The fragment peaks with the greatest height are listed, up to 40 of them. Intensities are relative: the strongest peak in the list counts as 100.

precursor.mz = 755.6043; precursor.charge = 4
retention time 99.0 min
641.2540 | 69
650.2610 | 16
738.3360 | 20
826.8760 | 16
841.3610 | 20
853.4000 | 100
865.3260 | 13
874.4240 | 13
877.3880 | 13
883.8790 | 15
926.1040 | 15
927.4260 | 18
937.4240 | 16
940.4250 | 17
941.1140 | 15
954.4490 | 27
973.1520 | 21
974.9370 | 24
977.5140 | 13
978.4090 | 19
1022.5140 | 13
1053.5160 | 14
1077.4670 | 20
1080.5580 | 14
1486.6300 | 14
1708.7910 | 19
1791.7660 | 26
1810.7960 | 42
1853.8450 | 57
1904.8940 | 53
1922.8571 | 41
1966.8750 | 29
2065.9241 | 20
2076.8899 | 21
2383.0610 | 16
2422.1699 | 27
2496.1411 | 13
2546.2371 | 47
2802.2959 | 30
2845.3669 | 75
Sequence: SLPGQNEDLVLTGYQVDKNKDDELTGF + an aluminium ion in place of three protons (+23.958 Da) (site open) (confidence 0.40)
Precursor neutral mass: 3018.388 Da
Peak identities: int PGQNED (641.2540); b17 (1853.8450); y25-NH3 (2802.2959); y17 (1966.8750); b9 (954.4490); y17-H2O++ (974.9370); b8 (841.3610); y16++ (927.4260); y25+++ (940.4250); b9-NH3 (937.4240); b10 (1053.5160)

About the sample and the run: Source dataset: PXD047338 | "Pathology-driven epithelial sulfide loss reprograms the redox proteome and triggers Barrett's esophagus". Organism: Homo sapiens. Recorded for this sample: material: esophageal biopsy. Enzyme: trypsin. Data were collected on timsTOF Pro 2.